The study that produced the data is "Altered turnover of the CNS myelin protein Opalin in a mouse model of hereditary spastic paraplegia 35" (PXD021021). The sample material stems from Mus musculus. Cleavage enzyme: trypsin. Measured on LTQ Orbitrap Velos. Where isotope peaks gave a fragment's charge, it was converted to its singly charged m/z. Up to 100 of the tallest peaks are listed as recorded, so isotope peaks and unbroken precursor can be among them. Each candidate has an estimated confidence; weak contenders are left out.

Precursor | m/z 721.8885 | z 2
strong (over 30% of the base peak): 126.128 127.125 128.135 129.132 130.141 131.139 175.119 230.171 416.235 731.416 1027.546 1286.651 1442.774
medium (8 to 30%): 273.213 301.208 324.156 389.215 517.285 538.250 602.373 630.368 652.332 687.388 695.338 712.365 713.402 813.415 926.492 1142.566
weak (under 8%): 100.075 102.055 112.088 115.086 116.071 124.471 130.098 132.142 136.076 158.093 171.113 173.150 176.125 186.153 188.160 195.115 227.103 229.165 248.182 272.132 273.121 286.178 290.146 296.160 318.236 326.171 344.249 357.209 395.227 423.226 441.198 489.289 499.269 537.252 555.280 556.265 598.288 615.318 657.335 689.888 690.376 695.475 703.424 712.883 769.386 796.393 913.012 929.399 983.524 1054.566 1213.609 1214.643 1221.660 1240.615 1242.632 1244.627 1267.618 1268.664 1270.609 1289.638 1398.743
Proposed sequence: [TMT6plex]-ADTLTPPEVDR - 0.99
Calculated mass: 1441.7616 Da; Precursor mass error: +0.6 ppm; Matched intensity: 82%; Bond coverage: 9 of 10; Protein: Septin-4 (Septin4, P28661); Organism: Mus musculus; Order taken from the database: P7-E8
Marked peaks:
mz,ion
175.119,y1
290.146,y2
389.215,y3
615.318,y5
712.365,y6
813.415,y7
926.492,y8
1027.546,y9
1142.566,y10
301.208,b1
416.235,b2
517.285,b3
630.368,b4
731.416,b5
1054.566,b8
1268.664,b10
158.093,y1-NH3
273.121,y2-NH3
598.288,y5-NH3
695.338,y6-NH3
796.393,y7-NH3
499.269,b3-H2O
713.402,b5-H2O
273.213,a1
489.289,a3
602.373,a4
703.424,a5
712.883,parent-H2O 2+
1442.774,parent
195.115,internal-PP
227.103,internal-PE
296.160,internal-TPP
324.156,internal-PPE
326.171,internal-PEV
423.226,internal-PPEV
441.198,internal-PEVD
538.250,internal-PPEVD
102.055,imm E
112.088,imm R-NH3
230.171,whole tag
126.128,reporter
127.125,reporter
128.135,reporter
129.132,reporter
130.141,reporter
131.139,reporter
132.142,reporter M+1
176.125,y1 M+1